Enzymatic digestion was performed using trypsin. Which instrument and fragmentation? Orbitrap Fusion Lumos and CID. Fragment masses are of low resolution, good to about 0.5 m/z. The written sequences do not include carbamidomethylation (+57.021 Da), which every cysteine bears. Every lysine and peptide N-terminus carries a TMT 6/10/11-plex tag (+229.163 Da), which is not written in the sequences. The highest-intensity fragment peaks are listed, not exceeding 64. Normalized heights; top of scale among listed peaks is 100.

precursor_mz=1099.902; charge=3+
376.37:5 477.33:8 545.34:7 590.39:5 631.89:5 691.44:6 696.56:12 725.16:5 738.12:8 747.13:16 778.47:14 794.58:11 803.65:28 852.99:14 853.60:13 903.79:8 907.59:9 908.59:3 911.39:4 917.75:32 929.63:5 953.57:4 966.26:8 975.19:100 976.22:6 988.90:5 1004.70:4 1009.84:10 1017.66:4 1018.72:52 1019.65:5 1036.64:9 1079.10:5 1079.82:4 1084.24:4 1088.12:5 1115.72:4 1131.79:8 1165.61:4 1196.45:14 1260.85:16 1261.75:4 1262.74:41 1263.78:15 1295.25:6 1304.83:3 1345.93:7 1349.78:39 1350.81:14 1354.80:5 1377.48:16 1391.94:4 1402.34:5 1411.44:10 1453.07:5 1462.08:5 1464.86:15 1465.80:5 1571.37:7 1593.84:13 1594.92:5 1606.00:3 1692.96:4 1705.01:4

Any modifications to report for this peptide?
No, none to report.

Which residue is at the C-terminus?
That is lysine (K).

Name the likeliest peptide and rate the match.
SLDRVESVFETLVEDSPEEESTLTK
Probability correct: 0.99
Also possible: n/a

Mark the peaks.
y1 +K	376.37
y2 +T	477.33
y3 +L	590.39
y4 +T	691.44
y5 +S	778.47
y6 +E	907.59
y7 +E	1036.64
y8 +E	1165.61
y10 +SP	1349.78
y12 +ED	1593.84
y13 +V	1692.96
y14(2+) +L	903.79
y22(2+)	1377.48
b3 +SLD	545.34
b6 +RVE	929.63
b8 +SV	1115.72
b10 +FE	1391.94
b10(2+)	696.56
b11(2+) +T	747.13
b12 +L	1606.00
b12(2+)	803.65
b13 +V	1705.01
b13(2+)	852.99
b14(2+) +E	917.75
b15(2+) +D	975.19
b18(2+) +SPE	1131.79
b19(2+) +E	1196.45
b20(2+) +E	1260.85
b22(2+) +ST	1354.80
b23(2+) +L	1411.44
b11-18(2+)	738.12
b12-18(2+)	794.58
b15-18(2+)	966.26
b21-18(2+)	1295.25
b23-18(2+)	1402.34
b16-18(2+) or y16-18(2+)	1009.84
y16(2+) or b16(2+)	1018.72
y9 or b9	1262.74
y11 or a11	1464.86
y10 13C	1350.81
y12 13C	1594.92

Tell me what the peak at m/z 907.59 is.
The peak at m/z 907.59 is y6: the last 6 residues (ESTLTK), charge 1+.

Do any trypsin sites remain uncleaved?
1: after R4.

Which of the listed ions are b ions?
b3, b6, b8, b10, b11, b12, b13, b14, b15, b18, b19, b20, b22 and b23.